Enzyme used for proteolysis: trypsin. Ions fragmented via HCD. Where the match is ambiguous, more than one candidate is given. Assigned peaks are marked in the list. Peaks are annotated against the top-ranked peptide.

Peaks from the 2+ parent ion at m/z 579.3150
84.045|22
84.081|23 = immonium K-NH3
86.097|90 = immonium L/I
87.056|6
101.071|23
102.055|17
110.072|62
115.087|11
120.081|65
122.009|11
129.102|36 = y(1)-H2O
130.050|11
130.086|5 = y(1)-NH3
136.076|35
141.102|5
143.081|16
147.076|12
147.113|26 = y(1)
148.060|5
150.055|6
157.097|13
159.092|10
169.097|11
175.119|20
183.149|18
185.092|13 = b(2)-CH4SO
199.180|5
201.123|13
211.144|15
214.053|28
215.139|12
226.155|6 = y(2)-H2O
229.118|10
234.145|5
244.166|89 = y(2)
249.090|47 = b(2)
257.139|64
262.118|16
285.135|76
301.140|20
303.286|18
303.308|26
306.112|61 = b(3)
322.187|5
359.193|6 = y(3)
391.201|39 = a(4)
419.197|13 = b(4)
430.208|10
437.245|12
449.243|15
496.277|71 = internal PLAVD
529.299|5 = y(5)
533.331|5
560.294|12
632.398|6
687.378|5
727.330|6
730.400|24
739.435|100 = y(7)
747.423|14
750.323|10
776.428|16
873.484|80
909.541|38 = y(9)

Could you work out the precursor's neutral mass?
Result 1156.615 Da; calc: (m/z − 1.00728) × 2.

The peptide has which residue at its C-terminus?
K, that is, lysine.

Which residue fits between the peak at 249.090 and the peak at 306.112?
The separation is 57.022, consistent with glycine (G) at residue mass 57.021.

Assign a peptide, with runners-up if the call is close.
TM(+15.99)GLPLAVDPK [very high]

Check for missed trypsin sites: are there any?
Count: 0.